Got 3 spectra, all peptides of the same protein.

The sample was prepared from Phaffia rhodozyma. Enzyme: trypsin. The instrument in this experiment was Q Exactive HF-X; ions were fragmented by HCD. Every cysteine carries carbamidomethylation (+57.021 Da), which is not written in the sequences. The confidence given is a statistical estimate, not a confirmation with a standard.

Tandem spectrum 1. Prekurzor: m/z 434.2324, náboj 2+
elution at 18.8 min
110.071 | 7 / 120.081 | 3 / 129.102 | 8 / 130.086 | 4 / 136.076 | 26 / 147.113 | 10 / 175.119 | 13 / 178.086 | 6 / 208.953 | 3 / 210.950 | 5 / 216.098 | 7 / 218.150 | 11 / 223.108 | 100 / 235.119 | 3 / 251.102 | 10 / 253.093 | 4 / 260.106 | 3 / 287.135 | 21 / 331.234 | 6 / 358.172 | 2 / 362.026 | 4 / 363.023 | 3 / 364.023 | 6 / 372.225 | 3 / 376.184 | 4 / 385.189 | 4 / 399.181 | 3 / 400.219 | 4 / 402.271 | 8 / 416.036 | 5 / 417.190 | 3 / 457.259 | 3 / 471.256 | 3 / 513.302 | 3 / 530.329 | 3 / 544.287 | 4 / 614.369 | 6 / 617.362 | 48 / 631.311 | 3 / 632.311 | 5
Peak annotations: y1 (147.11); y2 (218.15); y3 (331.23); y4 (402.27); y5 (530.33); y6 (617.36); b2 (251.10); y1-H2O (129.10); y1-NH3 (130.09); y5-NH3 (513.30); a2 (223.11); internal-SQ (216.10); internal-SQA (287.14); internal-SQAI (400.22); imm. Y (136.08)
Putative peptide: SYSQAIAK
How sure: 99%

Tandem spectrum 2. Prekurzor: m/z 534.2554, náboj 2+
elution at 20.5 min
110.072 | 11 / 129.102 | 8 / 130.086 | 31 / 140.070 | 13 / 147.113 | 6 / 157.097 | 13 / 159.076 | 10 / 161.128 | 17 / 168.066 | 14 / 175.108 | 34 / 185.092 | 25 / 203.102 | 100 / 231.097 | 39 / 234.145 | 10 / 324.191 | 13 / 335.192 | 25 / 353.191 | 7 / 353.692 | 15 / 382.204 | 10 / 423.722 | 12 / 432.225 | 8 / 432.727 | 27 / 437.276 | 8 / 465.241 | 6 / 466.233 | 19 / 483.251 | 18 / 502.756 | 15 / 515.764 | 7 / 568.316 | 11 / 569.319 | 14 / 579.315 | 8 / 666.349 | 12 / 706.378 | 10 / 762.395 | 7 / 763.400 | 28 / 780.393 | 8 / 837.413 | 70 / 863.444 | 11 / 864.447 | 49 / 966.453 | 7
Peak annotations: y1 (147.11); y2 (234.15); y3 (335.19); y4 (466.23); y5 (579.32); y6 (666.35); y7 (780.39); y8 (837.41); y9 (966.45); b2 (231.10); y1-H2O (129.10); y1-NH3 (130.09); a2 (203.10)
Putative peptide: TEGNSLMTSK
How sure: 99%

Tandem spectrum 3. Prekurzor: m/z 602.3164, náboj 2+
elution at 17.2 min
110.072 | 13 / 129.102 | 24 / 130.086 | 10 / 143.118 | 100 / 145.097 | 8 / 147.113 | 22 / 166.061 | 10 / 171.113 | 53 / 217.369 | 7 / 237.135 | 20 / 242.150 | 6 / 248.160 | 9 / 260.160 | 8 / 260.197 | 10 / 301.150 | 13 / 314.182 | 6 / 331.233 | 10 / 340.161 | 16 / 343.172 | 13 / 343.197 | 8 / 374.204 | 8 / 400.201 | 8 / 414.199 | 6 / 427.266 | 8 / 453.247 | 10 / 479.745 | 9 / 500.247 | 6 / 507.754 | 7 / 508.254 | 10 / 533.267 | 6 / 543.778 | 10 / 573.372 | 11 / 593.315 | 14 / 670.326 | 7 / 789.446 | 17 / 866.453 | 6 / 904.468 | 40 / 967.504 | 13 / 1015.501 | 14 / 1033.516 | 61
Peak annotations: y1 (147.11); y2 (260.20); y3 (331.23); y4 (573.37); y6 (789.45); y7 (904.47); y8 (1033.52); b2 (171.11); y1-H2O (129.10); y1-NH3 (130.09); y5-NH3(2+) (343.20); y8-H2O (1015.50); y8-H2O(2+) (508.25); a2 (143.12); internal-K(+114.04)A (314.18); internal-K(+114.04)AL (427.27)
Putative peptide: AVEDSEK(+114.04)ALK
How sure: 99%

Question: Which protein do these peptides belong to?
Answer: TPR repeat-containing protein (A0A0F7SEX5).

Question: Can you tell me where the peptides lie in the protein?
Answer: TEGNSLMTSK (114-123), SYSQAIAK (124-131), AVEDSEKALK (162-171).

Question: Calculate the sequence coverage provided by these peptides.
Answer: The covered part amounts to 28 of 346 residues (8%).